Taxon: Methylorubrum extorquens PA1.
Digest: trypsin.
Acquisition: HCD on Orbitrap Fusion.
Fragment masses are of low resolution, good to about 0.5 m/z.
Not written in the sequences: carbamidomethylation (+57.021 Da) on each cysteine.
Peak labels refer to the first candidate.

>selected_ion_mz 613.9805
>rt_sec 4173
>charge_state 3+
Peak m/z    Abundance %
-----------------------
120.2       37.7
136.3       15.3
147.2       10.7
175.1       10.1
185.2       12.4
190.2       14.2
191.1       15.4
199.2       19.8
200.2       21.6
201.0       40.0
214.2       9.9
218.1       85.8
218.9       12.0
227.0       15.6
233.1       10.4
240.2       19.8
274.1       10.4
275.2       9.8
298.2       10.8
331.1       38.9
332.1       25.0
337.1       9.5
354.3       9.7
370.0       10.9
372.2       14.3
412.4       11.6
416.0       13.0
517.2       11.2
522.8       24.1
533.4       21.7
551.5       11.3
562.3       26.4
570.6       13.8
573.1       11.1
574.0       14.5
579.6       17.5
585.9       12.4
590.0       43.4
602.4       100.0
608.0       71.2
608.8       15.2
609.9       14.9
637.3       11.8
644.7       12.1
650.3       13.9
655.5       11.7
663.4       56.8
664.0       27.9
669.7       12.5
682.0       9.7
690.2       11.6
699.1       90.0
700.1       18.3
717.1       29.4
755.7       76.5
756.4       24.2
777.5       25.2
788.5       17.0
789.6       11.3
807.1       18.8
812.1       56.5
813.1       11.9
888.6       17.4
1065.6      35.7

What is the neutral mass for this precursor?
Evaluating 3 × (m/z − 1.00728) gives 1838.920 Da.

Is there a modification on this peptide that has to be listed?
No modification to report.

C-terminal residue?
Lysine (K)

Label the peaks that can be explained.
147.2 (y1 +K), 562.3 (y4 +TWK), 777.5 (y6 +SQ), 1065.6 (y8 +CQ), 533.4 (y8^2), 590.0 (y9^2 +L), 663.4 (y10^2 +F), 699.1 (y11^2 +A), 755.7 (y12^2 +I), 812.1 (y13^2 +L), 218.1 (b2 +GC), 331.1 (b3 +L), 608.0 (p-H2O^3), 120.2 (Imm-F)

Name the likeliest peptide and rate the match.
1) GCLIAFLCQSQTWKK: 0.99

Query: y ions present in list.
y1, y4, y6, y8, y9, y10, y11, y12 and y13.

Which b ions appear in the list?
b2 and b3.

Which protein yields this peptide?
DUF2147 domain-containing protein (KEC54_18765, A0AAX3WAI9), residues 149 to 163; it is shared, with other genes numbering 2.